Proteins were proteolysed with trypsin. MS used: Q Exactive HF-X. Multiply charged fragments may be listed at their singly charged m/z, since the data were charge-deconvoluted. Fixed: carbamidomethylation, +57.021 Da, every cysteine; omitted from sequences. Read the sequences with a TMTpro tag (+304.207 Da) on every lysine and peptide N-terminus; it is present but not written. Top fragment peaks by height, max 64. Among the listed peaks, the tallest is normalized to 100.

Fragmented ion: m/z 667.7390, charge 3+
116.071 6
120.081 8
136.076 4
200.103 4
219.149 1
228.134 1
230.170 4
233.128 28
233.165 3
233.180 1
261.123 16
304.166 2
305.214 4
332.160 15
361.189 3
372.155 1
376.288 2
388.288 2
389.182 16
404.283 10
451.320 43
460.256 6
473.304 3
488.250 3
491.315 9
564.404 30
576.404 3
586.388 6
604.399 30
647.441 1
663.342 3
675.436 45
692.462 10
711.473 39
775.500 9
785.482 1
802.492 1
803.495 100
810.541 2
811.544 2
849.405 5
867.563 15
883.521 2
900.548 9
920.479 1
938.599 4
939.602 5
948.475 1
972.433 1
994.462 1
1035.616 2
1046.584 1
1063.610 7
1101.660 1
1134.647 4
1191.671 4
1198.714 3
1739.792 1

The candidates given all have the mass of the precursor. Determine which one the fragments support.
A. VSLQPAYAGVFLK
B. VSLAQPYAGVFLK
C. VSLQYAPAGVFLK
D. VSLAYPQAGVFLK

B, sequence VSLAQPYAGVFLK. Matched b and y ions: 14 for A, 17 for B, 12 for C and 13 for D.

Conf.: 99%
Matched peaks:
803.495  b5
675.436  b4
451.320  y1
711.473  y3
564.404  y2
604.399  b3
233.128  int PY-CO
261.123  int PY
389.182  int QPY
332.160  int PYA
867.563  y5
404.283  b1
900.548  b6
491.315  b2
775.500  a5
120.081  imm(F)
1063.610  b7
586.388  b3-H2O
305.214  intact tag
200.103  int AQ
1134.647  b8
136.076  imm(Y)
1191.671  b9
938.599  y6
1198.714  y8
576.404  a3
473.304  b2-H2O
488.250  int PYAGV
376.288  a1
1035.616  a7
811.544  y4+i
304.166  int GVF
810.541  y4
883.521  b6-NH3
647.441  a4
1101.660  y7
228.134  int AGV
785.482  b5-H2O
1046.584  b7-NH3